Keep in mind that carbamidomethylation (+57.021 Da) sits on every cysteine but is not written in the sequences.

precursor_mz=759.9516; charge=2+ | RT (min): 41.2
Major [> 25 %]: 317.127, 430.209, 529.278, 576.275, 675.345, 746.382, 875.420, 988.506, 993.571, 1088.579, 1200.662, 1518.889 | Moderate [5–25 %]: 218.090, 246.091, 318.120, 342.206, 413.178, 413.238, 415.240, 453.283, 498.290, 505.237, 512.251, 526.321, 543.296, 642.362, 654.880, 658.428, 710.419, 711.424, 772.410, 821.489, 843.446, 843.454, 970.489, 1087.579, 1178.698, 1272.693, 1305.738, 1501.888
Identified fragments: 658.428 y5; 821.489 y6 +Y; 993.571 y8 +AT; 710.419 y12^2; 342.206 b3 +VLE; 413.238 b4 +A; 526.321 b5 +I; 843.454 b8-18; 1518.889 precursor
Top hit: VLEAIATYLKLER
Assignment confidence: high
Alternative assignments: none
Modifications: none; Molecular formula: C70H119N17O20; Precursor error: +4.6 ppm; Share of listed intensity explained: 19%; Bond coverage: 6 of 12; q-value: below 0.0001; Order not shown by the fragments: L2-E3, A6-T7, L9-R13

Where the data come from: Sample source (organism): Caulobacter vibrioides NA1000. Experimental condition: strain: NA1000; material: whole cells. The proteins had been digested by trypsin. The mass spectrometer used for acquisition was timsTOF Pro.